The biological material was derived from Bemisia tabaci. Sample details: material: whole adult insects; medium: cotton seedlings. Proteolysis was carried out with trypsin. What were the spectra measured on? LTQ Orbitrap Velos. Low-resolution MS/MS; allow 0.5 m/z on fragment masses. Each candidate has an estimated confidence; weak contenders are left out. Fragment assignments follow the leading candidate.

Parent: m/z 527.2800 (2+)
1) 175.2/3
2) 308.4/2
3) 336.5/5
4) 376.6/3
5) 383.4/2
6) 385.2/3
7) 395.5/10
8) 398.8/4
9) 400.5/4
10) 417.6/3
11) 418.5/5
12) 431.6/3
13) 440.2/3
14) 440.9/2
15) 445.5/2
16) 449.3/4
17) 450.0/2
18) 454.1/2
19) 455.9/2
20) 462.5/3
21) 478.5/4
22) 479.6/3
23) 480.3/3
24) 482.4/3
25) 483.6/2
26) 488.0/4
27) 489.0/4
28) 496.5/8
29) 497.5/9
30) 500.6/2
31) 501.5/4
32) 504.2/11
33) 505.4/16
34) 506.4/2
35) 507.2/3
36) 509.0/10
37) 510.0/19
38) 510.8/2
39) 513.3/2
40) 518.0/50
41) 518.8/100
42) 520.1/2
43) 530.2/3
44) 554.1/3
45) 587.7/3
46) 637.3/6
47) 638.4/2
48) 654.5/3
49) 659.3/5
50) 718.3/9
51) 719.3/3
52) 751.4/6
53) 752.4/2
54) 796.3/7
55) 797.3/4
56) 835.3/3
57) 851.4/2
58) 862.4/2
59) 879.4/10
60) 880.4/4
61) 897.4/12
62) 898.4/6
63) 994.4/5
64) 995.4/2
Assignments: 175.2 (y1), 530.2 (y4), 659.3 (y5), 796.3 (y6), 897.4 (y7), 637.3 (b5), 751.4 (b6), 879.4 (b7), 507.2 (b4-NH3), 862.4 (b7-NH3), 518.0 (precursor-H2O++), 638.4 (b5 13C), 752.4 (b6 13C), 797.3 (y6 13C), 898.4 (y7 13C)
Call: RTHEINQR 99%
Matched intensity: 28%
Bonds covered: 7 of 7
Protein match: Integrin alpha-PS2 (BEMITA_LOCUS5559, A0A9P0G3L1)
Protein positions: 1431-1438
Observed mass: 1052.545 Da
Order not fixed by the main ion series: none